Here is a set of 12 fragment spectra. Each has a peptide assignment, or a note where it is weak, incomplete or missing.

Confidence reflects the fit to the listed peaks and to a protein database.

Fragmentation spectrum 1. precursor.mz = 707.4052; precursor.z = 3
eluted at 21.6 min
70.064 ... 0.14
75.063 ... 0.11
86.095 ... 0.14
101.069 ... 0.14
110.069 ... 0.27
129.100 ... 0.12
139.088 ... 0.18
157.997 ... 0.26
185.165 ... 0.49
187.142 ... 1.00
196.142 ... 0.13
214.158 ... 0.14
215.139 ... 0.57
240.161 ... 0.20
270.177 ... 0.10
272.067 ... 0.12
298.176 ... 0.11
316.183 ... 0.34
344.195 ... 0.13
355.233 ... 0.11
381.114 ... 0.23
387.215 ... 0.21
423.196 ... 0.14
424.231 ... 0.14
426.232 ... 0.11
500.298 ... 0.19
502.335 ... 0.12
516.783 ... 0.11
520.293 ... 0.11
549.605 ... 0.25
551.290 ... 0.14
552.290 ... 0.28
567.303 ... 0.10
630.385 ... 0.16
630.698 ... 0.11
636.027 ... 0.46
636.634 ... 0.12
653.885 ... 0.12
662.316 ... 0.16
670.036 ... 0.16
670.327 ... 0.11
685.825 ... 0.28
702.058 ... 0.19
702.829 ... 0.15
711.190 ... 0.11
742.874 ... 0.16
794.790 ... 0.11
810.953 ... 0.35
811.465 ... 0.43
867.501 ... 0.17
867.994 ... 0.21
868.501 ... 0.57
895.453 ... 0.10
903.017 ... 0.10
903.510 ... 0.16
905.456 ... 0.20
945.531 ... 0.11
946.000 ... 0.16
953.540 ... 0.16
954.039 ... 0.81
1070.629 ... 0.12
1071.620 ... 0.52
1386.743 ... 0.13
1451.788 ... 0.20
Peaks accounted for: 502.335 = y(4), 630.385 = y(5), 1070.629 = y(9), 810.953 = y(14) 2+, 867.501 = y(15) 2+, 903.017 = y(16) 2+, 953.540 = y(17) 2+, 636.027 = y(17) 3+, 215.139 = b(2), 316.183 = b(3), 500.298 = b(5), 298.176 = b(3)-H2O, 187.142 = a(2), 355.233 = IQL internal, 423.196 = GLDH internal, 70.064 = immonium P, 86.095 = immonium L/I, 110.069 = immonium H
Call: TLTALGLDHKPETIQLITR
How sure: strong, 90%
Calculated monoisotopic mass: 2119.2001 Da
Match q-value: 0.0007

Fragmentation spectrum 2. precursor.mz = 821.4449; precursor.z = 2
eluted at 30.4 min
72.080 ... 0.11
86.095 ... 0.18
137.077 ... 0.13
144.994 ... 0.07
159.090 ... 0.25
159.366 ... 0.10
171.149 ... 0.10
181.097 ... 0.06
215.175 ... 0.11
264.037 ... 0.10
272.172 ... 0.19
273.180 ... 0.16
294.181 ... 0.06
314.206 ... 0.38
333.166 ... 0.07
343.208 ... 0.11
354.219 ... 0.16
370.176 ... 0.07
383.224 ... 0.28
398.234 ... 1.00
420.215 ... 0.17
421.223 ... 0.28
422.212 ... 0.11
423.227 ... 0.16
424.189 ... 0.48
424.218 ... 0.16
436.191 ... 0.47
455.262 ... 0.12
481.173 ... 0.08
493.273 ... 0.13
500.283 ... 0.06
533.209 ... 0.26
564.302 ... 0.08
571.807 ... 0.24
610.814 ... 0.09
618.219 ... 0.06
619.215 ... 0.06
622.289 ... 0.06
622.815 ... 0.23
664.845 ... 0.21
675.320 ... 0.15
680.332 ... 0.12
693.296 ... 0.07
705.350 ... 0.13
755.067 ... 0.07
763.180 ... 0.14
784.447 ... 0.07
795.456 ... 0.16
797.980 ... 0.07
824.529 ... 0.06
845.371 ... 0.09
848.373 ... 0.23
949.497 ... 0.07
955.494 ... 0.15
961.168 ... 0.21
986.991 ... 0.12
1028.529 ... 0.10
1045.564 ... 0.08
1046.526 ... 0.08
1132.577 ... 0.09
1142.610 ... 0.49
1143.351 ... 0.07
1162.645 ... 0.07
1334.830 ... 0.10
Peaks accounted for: 272.172 = y(2), 343.208 = y(3), 1045.564 = y(9), 1142.610 = y(10), 571.807 = y(10) 2+, 664.845 = y(11) 2+, 314.206 = b(3), 500.283 = b(4), 1162.645 = b(10), 1028.529 = y(9)-NH3, 86.095 = immonium L/I, 159.090 = immonium W
Call: SLLWPGLTFFHAPR
How sure: strong, 90%
Calculated monoisotopic mass: 1640.8827 Da
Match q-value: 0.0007

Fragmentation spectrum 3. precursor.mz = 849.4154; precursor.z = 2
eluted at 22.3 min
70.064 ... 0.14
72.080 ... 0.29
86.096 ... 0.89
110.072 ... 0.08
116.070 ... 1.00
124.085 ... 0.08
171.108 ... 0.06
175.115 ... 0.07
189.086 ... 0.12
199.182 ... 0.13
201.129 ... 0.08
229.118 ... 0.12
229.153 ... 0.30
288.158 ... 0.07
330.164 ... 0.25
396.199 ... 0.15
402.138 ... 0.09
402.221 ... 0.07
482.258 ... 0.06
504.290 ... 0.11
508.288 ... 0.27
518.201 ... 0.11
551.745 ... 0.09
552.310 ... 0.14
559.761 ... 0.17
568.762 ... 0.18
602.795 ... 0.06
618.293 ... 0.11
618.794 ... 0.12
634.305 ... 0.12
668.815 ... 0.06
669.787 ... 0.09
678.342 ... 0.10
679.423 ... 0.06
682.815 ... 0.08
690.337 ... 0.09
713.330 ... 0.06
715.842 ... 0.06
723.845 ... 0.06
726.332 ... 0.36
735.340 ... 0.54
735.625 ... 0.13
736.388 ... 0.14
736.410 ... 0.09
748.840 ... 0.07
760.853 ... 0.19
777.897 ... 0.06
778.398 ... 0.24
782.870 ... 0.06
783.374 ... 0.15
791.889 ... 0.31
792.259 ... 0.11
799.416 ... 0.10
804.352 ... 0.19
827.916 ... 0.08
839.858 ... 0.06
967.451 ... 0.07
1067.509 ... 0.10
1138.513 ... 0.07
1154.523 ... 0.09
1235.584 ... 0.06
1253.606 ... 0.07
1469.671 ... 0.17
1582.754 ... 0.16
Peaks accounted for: 116.070 = y(1), 229.153 = y(2), 508.288 = b(5), 736.388 = b(7), 1067.509 = b(10), 1154.523 = b(11), 1253.606 = b(12), 1469.671 = b(14), 735.340 = b(14) 2+, 1582.754 = b(15), 791.889 = b(15) 2+, 568.762 = b(11)-H2O 2+, 1235.584 = b(12)-H2O, 618.293 = b(12)-H2O 2+, 668.815 = b(13)-H2O 2+, 726.332 = b(14)-H2O 2+, 782.870 = b(15)-H2O 2+, 189.086 = TS internal, 229.118 = ID internal, 330.164 = TDL internal, 70.064 = immonium P, 72.080 = immonium V, 86.096 = immonium L/I, 110.072 = immonium H, 618.794 = b(12)-H2O 2+ isotope
Call: LHSGIDLDDTSVTDLP
How sure: strong, 90%
Calculated monoisotopic mass: 1696.8156 Da
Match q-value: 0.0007

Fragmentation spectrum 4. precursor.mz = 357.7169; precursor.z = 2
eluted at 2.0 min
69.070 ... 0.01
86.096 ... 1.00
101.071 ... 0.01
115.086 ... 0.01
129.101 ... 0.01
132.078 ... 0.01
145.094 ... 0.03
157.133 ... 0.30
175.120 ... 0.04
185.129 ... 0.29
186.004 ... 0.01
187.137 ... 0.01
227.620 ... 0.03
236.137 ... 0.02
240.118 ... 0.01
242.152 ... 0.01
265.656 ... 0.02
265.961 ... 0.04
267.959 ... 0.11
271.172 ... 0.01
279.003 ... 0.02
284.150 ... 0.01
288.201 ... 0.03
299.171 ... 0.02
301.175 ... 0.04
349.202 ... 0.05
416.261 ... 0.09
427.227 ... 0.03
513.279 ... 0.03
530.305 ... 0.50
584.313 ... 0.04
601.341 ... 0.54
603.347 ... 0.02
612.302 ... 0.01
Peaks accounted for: 175.120 = y(1), 288.201 = y(2), 416.261 = y(3), 530.305 = y(5), 265.656 = y(5) 2+, 185.129 = b(2), 242.152 = b(3), 299.171 = b(4), 427.227 = b(5), 271.172 = y(2)-NH3, 513.279 = y(5)-NH3, 157.133 = a(2), 349.202 = precursor-NH3 2+, 86.096 = immonium L/I, 101.071 = immonium Q
Call: ALGGQLR
How sure: weak, 60%
Other candidates: LAGGQLR (very weak, 30%)

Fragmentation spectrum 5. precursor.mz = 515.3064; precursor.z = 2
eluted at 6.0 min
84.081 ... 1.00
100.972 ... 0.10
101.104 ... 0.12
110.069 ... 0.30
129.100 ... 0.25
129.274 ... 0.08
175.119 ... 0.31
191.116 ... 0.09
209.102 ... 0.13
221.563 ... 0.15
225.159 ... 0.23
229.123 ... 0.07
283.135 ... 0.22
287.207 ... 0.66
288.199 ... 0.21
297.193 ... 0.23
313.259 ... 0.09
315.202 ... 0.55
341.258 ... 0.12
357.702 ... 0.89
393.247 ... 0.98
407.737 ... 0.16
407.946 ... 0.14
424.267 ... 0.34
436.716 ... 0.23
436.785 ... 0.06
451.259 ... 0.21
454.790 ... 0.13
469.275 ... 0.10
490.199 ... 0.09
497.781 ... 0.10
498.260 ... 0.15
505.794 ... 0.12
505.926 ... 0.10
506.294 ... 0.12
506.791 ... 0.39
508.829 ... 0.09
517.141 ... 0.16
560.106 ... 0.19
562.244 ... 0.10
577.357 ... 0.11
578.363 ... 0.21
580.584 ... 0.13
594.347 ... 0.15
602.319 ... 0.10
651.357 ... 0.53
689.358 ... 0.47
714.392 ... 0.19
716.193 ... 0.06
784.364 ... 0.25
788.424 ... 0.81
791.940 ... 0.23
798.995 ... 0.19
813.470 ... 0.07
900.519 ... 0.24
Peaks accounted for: 175.119 = y(1), 288.199 = y(2), 602.319 = y(5), 689.358 = y(6), 788.424 = y(7), 451.259 = y(8) 2+, 341.258 = b(3), 225.159 = b(2)-NH3, 313.259 = a(3), 506.294 = precursor-H2O 2+, 506.791 = precursor-NH3 2+, 84.081 = immonium K-NH3
Call: KLVSNEALR
How sure: very strong, 99%
Calculated monoisotopic mass: 1028.5978 Da
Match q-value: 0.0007

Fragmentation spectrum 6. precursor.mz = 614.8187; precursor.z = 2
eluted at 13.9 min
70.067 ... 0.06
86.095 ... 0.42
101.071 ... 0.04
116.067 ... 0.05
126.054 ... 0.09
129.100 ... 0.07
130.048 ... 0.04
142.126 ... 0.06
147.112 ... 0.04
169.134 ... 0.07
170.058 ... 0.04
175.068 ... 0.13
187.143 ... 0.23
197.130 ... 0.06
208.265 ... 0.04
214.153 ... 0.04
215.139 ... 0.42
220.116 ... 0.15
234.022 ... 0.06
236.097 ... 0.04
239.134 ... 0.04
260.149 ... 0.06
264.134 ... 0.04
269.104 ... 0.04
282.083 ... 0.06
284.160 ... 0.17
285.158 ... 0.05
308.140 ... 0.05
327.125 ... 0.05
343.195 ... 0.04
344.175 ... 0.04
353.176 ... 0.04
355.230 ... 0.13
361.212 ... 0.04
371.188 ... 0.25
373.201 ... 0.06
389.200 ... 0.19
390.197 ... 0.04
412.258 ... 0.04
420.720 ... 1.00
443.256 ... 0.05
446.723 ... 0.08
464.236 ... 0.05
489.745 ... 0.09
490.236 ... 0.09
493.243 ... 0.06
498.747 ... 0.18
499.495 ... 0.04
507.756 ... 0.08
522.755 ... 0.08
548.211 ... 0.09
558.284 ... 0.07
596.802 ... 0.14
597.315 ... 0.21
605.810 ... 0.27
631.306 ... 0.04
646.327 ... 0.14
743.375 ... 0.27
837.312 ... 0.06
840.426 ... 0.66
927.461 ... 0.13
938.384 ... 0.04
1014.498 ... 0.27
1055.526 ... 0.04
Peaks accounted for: 646.327 = y(5), 743.375 = y(6), 840.426 = y(7), 420.720 = y(7) 2+, 927.461 = y(8), 464.236 = y(8) 2+, 1014.498 = y(9), 507.756 = y(9) 2+, 558.284 = y(10) 2+, 215.139 = b(2), 389.200 = b(4), 344.175 = y(2)-NH3, 498.747 = y(9)-H2O 2+, 197.130 = b(2)-H2O, 284.160 = b(3)-H2O, 371.188 = b(4)-H2O, 187.143 = a(2), 605.810 = precursor-H2O 2+, 70.067 = immonium P, 86.095 = immonium L/I
Call: LTSSPPPSTWR
How sure: very strong, 99%
Calculated monoisotopic mass: 1227.6248 Da
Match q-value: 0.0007

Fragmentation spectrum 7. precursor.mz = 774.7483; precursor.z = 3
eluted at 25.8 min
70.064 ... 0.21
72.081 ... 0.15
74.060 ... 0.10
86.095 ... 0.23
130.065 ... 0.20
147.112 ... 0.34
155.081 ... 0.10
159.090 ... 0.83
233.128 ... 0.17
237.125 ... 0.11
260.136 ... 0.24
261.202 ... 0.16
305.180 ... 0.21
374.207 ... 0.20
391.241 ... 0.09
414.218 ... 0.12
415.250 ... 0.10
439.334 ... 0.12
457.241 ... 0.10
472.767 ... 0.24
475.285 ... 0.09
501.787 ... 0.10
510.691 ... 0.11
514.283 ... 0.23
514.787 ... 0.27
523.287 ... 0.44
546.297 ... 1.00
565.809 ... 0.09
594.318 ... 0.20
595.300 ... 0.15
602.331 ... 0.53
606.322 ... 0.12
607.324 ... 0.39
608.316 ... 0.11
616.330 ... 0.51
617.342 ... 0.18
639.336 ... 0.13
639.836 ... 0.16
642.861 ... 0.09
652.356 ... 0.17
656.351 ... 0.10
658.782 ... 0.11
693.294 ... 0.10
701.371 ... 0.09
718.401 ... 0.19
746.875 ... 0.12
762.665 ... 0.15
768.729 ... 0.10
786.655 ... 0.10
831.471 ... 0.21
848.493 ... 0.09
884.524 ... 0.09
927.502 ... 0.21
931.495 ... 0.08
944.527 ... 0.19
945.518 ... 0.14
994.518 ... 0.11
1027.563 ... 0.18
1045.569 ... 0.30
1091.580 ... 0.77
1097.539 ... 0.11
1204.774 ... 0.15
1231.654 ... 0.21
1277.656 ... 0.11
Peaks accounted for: 147.112 = y(1), 74.060 = y(1) 2+, 305.180 = y(3), 831.471 = y(7), 994.518 = y(8), 1091.580 = y(9), 546.297 = y(9) 2+, 1277.656 = y(10), 639.336 = y(10) 2+, 944.527 = b(9), 472.767 = b(9) 2+, 1045.569 = b(10), 523.287 = b(10) 2+, 1231.654 = b(11), 616.330 = b(11) 2+, 927.502 = b(9)-NH3, 1027.563 = b(10)-H2O, 514.283 = b(10)-H2O 2+, 607.324 = b(11)-H2O 2+, 656.351 = b(12)-NH3 2+, 155.081 = PG internal, 374.207 = PYL internal, 70.064 = immonium P, 72.081 = immonium V, 86.095 = immonium L/I, 159.090 = immonium W, 514.787 = b(10)-H2O 2+ isotope, 639.836 = y(10) 2+ isotope
Call: AKRPGVYTATWPYLNWIASK
How sure: strong, 90%
Calculated monoisotopic mass: 2321.2321 Da
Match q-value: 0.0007

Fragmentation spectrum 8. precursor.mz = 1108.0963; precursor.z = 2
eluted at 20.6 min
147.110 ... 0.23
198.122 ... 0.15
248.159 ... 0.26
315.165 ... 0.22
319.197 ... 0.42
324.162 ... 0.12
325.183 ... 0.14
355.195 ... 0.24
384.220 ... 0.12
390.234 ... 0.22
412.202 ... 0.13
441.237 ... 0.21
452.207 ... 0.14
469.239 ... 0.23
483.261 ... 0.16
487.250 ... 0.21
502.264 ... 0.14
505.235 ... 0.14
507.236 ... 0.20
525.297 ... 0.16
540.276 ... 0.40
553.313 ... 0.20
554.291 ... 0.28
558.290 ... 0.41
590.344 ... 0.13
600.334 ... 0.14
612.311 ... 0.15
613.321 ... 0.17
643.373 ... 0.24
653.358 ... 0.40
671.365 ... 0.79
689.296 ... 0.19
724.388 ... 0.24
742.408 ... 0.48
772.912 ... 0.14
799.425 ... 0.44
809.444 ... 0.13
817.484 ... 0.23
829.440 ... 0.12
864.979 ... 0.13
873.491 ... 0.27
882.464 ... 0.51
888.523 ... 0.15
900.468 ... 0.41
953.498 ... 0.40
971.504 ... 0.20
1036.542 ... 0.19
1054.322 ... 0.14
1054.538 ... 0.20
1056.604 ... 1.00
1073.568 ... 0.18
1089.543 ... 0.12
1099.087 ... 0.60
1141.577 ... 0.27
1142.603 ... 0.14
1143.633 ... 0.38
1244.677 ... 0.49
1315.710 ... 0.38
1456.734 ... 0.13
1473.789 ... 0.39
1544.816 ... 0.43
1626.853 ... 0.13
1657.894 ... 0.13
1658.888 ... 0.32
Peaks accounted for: 147.110 = y(1), 248.159 = y(2), 319.197 = y(3), 390.234 = y(4), 590.344 = y(6), 817.484 = y(9), 888.523 = y(10), 1056.604 = y(12), 1143.633 = y(13), 1244.677 = y(14), 1315.710 = y(15), 1473.789 = y(17), 1544.816 = y(18), 772.912 = y(18) 2+, 1657.894 = y(19), 864.979 = y(20) 2+, 487.250 = b(6), 558.290 = b(7), 671.365 = b(8), 742.408 = b(9), 799.425 = b(10), 900.468 = b(11), 971.504 = b(12), 469.239 = b(6)-H2O, 540.276 = b(7)-H2O, 653.358 = b(8)-H2O, 724.388 = b(9)-H2O, 882.464 = b(11)-H2O, 953.498 = b(12)-H2O, 1054.538 = b(13)-H2O, 1141.577 = b(14)-H2O, 643.373 = a(8), 1099.087 = precursor-H2O 2+, 315.165 = GAVS internal
Call: GAATSVAIAGTATSPAAGAVSLAATK
How sure: very strong, 99%
Calculated monoisotopic mass: 2214.1856 Da
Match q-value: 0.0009

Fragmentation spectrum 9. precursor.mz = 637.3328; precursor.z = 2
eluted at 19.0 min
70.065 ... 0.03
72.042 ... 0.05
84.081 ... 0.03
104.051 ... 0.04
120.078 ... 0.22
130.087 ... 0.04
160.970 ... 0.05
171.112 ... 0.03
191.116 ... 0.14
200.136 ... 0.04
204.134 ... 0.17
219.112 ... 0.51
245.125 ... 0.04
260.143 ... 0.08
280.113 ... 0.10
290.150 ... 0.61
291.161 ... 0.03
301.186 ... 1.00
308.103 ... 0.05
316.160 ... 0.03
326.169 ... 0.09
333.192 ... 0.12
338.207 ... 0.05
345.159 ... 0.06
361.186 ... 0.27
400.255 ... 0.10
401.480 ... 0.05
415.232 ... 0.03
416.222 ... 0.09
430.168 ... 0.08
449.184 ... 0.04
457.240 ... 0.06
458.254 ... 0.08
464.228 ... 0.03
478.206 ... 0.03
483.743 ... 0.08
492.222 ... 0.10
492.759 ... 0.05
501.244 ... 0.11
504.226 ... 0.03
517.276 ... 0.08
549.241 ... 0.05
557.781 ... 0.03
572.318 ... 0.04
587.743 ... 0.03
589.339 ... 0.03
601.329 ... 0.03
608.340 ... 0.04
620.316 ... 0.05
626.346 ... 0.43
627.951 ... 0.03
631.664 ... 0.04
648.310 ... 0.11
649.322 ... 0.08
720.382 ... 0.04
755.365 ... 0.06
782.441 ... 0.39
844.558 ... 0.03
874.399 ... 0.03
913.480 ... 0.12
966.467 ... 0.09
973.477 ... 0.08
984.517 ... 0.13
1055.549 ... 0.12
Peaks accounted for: 204.134 = y(2), 301.186 = y(3), 400.255 = y(4), 626.346 = y(6), 782.441 = y(8), 913.480 = y(9), 457.240 = y(9) 2+, 984.517 = y(10), 492.759 = y(10) 2+, 1055.549 = y(11), 219.112 = b(2), 290.150 = b(3), 361.186 = b(4), 492.222 = b(5), 549.241 = b(6), 648.310 = b(7), 874.399 = b(9), 973.477 = b(10), 130.087 = y(1)-NH3, 608.340 = y(6)-H2O, 191.116 = a(2), 333.192 = a(4), 464.228 = a(5), 620.316 = a(7), 326.169 = VPE internal, 345.159 = AAAM internal, 70.065 = immonium P, 84.081 = immonium K-NH3, 104.051 = immonium M, 120.078 = immonium F
Call: FAAAMGVPEVPGK
How sure: very strong, 99%
Calculated monoisotopic mass: 1272.6536 Da
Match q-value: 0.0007

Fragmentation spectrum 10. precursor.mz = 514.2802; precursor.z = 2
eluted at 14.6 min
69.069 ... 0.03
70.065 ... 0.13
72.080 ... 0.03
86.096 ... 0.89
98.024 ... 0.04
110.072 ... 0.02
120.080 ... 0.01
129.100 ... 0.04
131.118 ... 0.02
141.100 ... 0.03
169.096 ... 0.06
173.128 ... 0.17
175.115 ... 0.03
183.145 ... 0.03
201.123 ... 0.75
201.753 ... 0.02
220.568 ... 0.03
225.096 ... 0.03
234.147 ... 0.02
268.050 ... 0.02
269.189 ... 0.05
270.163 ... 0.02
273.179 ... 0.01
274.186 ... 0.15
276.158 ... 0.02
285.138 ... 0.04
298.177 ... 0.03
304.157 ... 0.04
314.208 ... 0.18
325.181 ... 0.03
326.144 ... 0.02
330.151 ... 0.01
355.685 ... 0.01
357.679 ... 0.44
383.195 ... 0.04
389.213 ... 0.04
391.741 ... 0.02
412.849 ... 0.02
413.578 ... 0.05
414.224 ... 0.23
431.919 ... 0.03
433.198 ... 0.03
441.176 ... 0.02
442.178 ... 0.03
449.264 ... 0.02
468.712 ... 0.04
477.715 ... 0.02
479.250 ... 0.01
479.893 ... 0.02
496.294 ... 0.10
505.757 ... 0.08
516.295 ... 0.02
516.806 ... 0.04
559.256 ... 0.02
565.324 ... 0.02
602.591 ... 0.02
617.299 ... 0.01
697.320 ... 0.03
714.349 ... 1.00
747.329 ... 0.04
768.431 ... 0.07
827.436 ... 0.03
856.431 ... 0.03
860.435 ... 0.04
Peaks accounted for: 274.186 = y(2), 389.213 = y(3), 617.299 = y(5), 714.349 = y(6), 357.679 = y(6) 2+, 827.436 = y(7), 414.224 = y(7) 2+, 201.123 = b(2), 314.208 = b(3), 697.320 = y(6)-NH3, 173.128 = a(2), 326.144 = PNN internal, 70.065 = immonium P, 72.080 = immonium V, 86.096 = immonium L/I
Call: SLIPNNDVR
How sure: strong, 95%
Calculated monoisotopic mass: 1026.5458 Da
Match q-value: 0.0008

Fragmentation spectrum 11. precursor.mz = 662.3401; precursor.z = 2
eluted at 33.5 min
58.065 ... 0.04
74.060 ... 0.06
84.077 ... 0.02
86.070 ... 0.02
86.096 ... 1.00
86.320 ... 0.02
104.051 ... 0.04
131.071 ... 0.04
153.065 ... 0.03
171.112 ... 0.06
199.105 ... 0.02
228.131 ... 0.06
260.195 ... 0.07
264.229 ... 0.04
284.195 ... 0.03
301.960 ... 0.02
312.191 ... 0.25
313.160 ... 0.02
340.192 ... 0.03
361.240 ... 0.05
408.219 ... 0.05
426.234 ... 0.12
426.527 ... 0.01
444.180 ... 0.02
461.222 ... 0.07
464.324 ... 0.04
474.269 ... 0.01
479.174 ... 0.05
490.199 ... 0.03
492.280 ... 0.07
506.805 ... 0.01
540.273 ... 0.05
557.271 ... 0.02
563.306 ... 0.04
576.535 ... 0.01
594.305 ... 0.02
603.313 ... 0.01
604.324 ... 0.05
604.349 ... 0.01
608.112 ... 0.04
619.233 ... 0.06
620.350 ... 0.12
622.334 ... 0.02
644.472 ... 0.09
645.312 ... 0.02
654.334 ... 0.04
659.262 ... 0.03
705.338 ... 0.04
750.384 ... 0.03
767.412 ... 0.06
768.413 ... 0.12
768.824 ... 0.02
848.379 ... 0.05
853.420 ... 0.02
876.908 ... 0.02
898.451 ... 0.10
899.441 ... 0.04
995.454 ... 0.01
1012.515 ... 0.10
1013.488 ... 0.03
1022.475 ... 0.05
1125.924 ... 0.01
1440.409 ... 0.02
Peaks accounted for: 557.271 = y(4), 620.350 = b(5), 767.412 = b(6), 898.451 = b(7), 1012.515 = b(8), 603.313 = b(5)-NH3, 750.384 = b(6)-NH3, 74.060 = a(1), 104.051 = immonium M
Call: TKYARFMNHR
How sure: strong, 90%
Calculated monoisotopic mass: 1322.6666 Da
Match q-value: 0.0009

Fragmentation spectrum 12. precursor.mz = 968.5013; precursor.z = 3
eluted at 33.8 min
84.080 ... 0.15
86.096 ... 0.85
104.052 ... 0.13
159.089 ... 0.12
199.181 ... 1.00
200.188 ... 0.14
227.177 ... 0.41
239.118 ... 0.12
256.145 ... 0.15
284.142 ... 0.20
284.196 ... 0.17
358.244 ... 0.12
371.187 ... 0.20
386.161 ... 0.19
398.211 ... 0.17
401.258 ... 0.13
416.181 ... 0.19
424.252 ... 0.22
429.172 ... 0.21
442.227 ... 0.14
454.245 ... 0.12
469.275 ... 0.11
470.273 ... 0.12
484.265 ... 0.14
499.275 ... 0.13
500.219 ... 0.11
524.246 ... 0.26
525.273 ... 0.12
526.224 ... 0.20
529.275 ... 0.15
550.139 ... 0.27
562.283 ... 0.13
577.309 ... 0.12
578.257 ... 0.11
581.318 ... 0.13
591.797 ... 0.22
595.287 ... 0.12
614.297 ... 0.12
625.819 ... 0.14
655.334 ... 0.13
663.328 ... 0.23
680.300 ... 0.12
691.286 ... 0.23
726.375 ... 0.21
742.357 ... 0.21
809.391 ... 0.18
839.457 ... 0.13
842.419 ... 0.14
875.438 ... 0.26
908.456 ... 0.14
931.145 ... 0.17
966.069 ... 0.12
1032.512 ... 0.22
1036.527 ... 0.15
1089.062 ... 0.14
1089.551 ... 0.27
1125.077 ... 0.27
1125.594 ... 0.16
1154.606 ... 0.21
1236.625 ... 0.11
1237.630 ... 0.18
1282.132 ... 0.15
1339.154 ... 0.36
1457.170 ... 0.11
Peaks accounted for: none made
Call: no peptide assigned
Some peaks fit a peptide that may have been co-isolated: IIGGQDAALGAWPWMVSLQVFTYHNK (3+), giving 227.177 = b(2), 284.196 = b(3), 469.275 = b(5), 726.375 = b(8), 809.391 = y(6), 839.457 = b(9), 908.456 = y(7), 1036.527 = y(8)

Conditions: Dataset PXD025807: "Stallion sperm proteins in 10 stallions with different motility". The sample material stems from Equus caballus. Split-sample study of stallion ejaculates: each ejaculate from 10 stallions was analysed as fresh spermatozoa and, from a second aliquot, as frozen-thawed spermatozoa. Label-free proteomics was used to find proteins that discriminate fresh from cryopreserved sperm and relate to motility. The peptides come from proteins digested with trypsin. Fragmentation by CID.